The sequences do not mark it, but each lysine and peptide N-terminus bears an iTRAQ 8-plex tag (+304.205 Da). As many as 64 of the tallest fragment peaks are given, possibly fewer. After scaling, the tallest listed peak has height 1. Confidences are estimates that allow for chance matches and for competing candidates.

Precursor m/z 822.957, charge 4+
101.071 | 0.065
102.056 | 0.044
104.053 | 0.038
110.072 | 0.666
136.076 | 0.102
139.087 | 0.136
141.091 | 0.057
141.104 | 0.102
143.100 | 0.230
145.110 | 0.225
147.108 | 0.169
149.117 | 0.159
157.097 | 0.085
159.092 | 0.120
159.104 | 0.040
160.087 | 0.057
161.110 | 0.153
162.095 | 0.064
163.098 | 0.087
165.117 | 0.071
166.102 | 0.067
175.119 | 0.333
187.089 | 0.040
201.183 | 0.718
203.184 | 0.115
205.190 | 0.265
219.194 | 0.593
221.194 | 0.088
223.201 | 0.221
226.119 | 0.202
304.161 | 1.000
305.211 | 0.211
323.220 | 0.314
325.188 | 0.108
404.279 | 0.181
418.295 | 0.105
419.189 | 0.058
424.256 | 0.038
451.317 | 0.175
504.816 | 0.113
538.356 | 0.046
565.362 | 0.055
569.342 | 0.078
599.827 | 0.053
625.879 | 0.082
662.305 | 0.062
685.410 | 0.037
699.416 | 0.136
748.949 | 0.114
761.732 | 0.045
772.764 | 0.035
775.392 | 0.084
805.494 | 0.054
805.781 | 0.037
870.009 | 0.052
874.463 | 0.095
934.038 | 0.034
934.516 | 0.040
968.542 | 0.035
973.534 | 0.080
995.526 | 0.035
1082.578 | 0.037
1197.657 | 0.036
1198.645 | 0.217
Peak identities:
175.12 → y1 +R
304.16 → y2 +E
419.19 → y3 +N[Deamidated]
662.31 → y6 +TAA
775.39 → y7 +L
874.46 → y8 +V
973.53 → y9 +V
1198.65 → y11 +PQ
599.83 → y11²⁺
404.28 → b1 +V
504.82 → b4²⁺ +GKD
569.34 → b5²⁺ +E
625.88 → b6²⁺ +L
699.42 → b7²⁺ +F
748.95 → b8²⁺ +V
805.49 → b9²⁺ +L
870.01 → b10²⁺ +E
934.04 → b11²⁺ +Q
772.76 → b15³⁺
805.78 → b16³⁺ +V
968.54 → b12-H2O²⁺
325.19 → int. PQV
424.26 → int. PQVV
101.07 → imm(Q)
102.06 → imm(E)
110.07 → imm(H)
305.21 → cleaved tag
Sequences that fit: {"VGKDELFVLEQSHPQVVLTAAN[Deamidated]ER": "99%"}
Molecular formula: C132[13C]14H238N38[15N]2O45
Theoretical neutral mass: 3287.7975 Da
Intensity explained: 44%
Protein match: Fascin (A0A3Q1G616)
Residues: 251-274
Taxon: Acanthochromis polyacanthus
Stretches of unproven order: G2-D4, S12-H13, P14-Q15, T19-A21

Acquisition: The sample was prepared from Acanthochromis polyacanthus. Recorded for this sample: material: whole brain; time: juvenile, 5 weeks old; extract: protein, tryptic peptides, SCX fractionated; mixed channels: control and elevated CO2 (short-term, long-term, inter-generational) for sensitive and tolerant parental phenotypes. The peptides come from proteins digested with trypsin. The experiment used Q Exactive HF as its mass spectrometer.